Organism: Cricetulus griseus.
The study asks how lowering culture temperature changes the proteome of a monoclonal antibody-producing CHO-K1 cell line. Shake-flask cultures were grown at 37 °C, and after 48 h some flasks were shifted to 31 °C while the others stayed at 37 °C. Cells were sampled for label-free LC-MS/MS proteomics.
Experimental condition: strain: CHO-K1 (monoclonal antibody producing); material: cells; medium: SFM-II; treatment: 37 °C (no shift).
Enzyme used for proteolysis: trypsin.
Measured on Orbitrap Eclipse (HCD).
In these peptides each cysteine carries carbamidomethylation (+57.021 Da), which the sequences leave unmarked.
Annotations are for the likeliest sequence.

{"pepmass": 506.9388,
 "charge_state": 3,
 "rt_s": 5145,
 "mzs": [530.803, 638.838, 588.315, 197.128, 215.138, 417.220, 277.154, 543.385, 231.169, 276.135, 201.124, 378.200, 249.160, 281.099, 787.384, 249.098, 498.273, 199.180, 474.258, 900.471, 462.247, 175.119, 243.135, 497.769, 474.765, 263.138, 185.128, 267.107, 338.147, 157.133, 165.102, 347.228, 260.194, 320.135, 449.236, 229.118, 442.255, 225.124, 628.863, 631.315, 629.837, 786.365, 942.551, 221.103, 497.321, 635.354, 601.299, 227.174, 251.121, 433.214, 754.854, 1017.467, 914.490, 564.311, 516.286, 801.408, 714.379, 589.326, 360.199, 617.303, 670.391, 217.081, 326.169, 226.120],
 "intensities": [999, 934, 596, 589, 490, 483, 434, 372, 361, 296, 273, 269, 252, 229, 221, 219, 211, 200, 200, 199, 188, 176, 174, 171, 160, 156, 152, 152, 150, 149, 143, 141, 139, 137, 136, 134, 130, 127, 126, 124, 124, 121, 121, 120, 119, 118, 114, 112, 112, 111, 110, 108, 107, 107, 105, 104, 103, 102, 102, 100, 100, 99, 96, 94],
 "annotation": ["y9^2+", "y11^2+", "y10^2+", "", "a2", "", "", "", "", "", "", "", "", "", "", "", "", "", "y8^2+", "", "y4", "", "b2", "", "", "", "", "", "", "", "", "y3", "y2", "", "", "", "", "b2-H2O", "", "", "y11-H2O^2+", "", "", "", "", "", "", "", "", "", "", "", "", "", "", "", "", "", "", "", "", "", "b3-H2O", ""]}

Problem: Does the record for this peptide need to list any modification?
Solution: No, nothing to report.

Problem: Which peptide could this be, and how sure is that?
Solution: ELTDLRSELDSLK [0.99]
Probable co-eluting peptide: FQVDKVNFHMFDVGGQR (4+, m/z 506.75): y1 175.119, b2 276.135, y3 360.199, y4 417.220, y5 516.286, y6 631.315